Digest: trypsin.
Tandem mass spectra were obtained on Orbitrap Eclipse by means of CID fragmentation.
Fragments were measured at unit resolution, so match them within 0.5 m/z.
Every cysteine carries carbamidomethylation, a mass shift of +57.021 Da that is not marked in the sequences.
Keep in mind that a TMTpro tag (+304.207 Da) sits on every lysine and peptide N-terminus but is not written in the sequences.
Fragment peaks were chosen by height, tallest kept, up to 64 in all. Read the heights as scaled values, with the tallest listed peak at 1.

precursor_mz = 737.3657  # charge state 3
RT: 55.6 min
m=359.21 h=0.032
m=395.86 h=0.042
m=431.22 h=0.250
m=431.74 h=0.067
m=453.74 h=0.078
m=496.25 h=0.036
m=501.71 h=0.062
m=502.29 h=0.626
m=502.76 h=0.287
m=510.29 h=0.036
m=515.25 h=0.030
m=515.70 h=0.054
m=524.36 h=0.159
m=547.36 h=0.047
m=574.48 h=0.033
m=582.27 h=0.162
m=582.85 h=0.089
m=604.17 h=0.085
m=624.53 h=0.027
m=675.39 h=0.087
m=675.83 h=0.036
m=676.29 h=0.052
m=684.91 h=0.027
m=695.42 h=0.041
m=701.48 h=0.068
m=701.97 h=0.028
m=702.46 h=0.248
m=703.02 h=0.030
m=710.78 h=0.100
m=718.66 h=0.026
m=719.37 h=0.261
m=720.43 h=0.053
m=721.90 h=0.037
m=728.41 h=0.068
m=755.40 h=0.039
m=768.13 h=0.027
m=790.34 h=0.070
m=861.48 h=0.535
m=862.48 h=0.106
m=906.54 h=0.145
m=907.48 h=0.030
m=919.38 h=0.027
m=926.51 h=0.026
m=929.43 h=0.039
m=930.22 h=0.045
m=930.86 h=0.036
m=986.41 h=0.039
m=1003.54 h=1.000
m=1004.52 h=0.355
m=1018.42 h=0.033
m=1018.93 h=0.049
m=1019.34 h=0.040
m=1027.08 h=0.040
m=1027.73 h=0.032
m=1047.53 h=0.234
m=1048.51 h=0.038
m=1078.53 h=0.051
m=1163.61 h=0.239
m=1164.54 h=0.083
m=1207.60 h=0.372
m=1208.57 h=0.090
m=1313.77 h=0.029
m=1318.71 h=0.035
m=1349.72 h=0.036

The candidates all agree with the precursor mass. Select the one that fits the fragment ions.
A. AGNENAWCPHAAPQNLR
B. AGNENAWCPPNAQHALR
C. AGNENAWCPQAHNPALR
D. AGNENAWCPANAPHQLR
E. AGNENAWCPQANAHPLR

B fits best. Compare the matched b and y ions: 17 for A, 22 for B, 19 for C, 18 for D and 17 for E.

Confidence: near certain
Matched peaks:
y9	1003.54
y9^2	502.29
b6	861.48
b8	1207.60
y9 13C	1004.52
b6^2	431.22
y10	1163.61
b7	1047.53
y10^2	582.27
b7^2	524.36
y8	906.54
b6 13C	862.48
y12^2	710.78
b8 13C	1208.57
y11^2	675.39
b8^2	604.17
y10 13C	1164.54
y8^2	453.74
b5	790.34
b10^2	701.48
b3	547.36
y6	695.42
b7 13C	1048.51
y11	1349.72
y4	496.25
b16^2	1018.42
y3	359.21
y8 13C	907.48
y5	624.53
y13^2	768.13
b14^2	926.51